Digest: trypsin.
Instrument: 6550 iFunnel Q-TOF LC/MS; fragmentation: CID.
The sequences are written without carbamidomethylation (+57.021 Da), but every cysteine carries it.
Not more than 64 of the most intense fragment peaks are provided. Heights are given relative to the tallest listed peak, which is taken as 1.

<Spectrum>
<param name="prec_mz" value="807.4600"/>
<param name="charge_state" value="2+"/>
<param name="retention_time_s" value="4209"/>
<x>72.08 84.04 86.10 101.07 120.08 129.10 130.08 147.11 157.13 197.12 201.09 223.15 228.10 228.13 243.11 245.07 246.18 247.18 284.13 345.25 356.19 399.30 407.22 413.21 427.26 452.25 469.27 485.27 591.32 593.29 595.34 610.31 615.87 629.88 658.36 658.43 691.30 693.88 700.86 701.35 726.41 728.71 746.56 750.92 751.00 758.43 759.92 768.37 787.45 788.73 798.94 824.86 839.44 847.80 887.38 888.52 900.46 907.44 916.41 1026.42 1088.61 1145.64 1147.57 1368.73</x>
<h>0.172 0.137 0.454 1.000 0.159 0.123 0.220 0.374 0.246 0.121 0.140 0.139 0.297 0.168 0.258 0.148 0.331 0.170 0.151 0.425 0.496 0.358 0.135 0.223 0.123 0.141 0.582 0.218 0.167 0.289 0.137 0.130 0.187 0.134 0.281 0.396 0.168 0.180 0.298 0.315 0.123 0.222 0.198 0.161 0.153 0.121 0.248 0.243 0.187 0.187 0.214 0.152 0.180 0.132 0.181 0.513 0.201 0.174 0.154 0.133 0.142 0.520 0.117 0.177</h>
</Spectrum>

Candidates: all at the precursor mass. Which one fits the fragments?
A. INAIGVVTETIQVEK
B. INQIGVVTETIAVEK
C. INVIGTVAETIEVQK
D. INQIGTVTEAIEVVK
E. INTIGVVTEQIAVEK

Candidate D. b and y ions with a match: 5 for A, 6 for B, 2 for C, 11 for D and 2 for E.

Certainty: confident
Peak identities: Imm-Q 101.07 | b4 469.27 | y11 1145.64 | y8 888.52 | b3 356.19 | Imm-L/I 86.10 | y3 345.25 | y1 147.11 | internal NQIG 413.21 | y1-NH3 130.08 | precursor-NH3^2 798.94 | y7 787.45 | b13 1368.73 | Imm-V 72.08 | y14^2 750.92 | y10 1088.61 | b4-NH3 452.25 | b6-NH3 610.31 | b7 726.41